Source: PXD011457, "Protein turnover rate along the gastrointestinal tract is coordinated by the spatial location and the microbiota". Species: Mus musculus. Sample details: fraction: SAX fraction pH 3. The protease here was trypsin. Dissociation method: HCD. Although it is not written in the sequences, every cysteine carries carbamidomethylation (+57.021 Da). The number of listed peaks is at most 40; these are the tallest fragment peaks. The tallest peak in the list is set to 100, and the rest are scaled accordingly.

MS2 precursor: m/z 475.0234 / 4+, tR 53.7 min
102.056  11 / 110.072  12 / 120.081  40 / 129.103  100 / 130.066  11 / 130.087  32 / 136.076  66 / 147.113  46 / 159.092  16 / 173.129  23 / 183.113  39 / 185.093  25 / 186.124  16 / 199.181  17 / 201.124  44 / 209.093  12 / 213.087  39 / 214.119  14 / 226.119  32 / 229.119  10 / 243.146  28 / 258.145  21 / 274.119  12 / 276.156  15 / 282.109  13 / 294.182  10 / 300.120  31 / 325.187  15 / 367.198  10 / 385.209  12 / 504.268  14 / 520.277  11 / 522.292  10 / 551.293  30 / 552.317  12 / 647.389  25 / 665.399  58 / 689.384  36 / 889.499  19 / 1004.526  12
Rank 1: EVVNKLIPDSIGKDIEK
Confidence: high
Mods: none
Elemental formula: C84H145N21O28
Error: +4.1 ppm
Share of listed intensity explained: 51%
Observed mass: 1896.064 Da
Matched peaks:
y_1 147.11
y_2 276.16
y_4 504.27
y_6 689.38
y_8 889.50
y_9 1004.53
y_10 2+ 551.29
b_2 229.12
y_1-H2O 129.10
y_1-NH3 130.09
y_2-H2O 258.15
b_5-H2O 552.32
b_6-H2O 665.40
a_1 102.06
a_2 201.12
PDS-H2O internal 282.11
PDS internal 300.12